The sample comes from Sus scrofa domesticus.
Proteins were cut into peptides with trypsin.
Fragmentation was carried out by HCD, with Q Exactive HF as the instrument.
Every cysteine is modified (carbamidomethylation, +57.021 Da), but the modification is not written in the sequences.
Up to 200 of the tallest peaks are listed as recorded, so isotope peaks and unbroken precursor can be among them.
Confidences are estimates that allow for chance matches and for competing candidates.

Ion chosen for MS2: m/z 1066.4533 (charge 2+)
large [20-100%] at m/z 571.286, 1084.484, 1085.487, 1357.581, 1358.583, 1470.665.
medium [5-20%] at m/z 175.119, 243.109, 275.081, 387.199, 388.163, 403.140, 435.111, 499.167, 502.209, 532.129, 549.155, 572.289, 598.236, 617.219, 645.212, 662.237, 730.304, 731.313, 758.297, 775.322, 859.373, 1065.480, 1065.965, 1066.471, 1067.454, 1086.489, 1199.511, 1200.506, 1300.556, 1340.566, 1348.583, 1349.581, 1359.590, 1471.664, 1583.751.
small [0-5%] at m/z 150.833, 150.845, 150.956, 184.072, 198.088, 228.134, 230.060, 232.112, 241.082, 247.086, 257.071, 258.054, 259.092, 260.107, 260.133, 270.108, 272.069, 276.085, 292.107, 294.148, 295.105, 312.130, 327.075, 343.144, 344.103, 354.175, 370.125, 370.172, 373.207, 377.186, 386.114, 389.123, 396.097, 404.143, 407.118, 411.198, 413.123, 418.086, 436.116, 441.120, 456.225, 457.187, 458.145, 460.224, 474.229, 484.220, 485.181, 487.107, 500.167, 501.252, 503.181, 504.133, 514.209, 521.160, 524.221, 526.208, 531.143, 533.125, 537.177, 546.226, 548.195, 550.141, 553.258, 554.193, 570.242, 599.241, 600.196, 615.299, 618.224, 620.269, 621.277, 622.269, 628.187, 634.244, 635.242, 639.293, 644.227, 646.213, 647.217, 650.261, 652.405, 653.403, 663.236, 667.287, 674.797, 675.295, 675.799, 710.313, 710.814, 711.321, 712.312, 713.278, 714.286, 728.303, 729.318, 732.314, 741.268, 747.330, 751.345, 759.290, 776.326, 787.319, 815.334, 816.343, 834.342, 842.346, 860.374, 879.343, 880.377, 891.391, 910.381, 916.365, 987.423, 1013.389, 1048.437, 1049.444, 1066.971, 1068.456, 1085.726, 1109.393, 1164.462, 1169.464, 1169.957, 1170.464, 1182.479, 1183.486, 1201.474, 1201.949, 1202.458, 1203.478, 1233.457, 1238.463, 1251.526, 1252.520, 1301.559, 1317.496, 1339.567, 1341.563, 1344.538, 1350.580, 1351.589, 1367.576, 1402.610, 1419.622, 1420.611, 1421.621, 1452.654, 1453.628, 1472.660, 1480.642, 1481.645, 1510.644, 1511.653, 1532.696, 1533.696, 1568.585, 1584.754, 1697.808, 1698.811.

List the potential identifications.
CNCNLLGTDPQQCPSPDR 99%

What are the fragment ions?
175.119 y1, 387.199 y3, 474.229 y4, 571.286 y5, 731.313 y6, 859.373 y7, 987.423 y8, 1084.484 y9, 1199.511 y10, 1300.556 y11, 1357.581 y12, 1470.665 y13, 1583.751 y14, 275.081 b2, 435.111 b3, 549.155 b4, 662.237 b5, 775.322 b6, 370.172 y3-NH3, 842.346 y7-NH3, 1182.479 y10-NH3, 1339.567 y12-H2O, 1340.566 y12-NH3, 1452.654 y13-H2O, 1453.628 y13-NH3, 257.071 b2-H2O, 258.054 b2-NH3, 418.086 b3-NH3, 531.143 b4-H2O, 532.129 b4-NH3, 644.227 b5-H2O, 645.212 b5-NH3, 758.297 b6-NH3, 916.365 b8-NH3, 247.086 a2, 407.118 a3, 521.160 a4, 634.244 a5, 747.330 a6, 228.134 internal NL, 354.175 internal PQQ, 388.163 internal CNL, 389.123 internal NCN, 501.252 internal CNLL, 502.209 internal NCNL, 514.209 internal PQQC, 276.085 b2 13C, 436.116 b3 13C, 572.289 y5 13C, 635.242 a5 13C, 646.213 b5-NH3 13C, 647.217 b5-NH3 13C2, 663.236 b5 13C, 732.314 y6 13C, 776.326 b6 13C, 860.374 y7 13C, 1085.487 y9 13C, 1086.489 y9 13C2, 1183.486 y10-NH3 13C, 1200.506 y10 13C, 1301.559 y11 13C, 1341.563 y12-NH3 13C, 1358.583 y12 13C, 1359.590 y12 13C2, 1471.664 y13 13C, 1472.660 y13 13C2, 1584.754 y14 13C

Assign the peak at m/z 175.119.
The signal at m/z 175.119 is annotated y1: the last residue (R), charge 1+.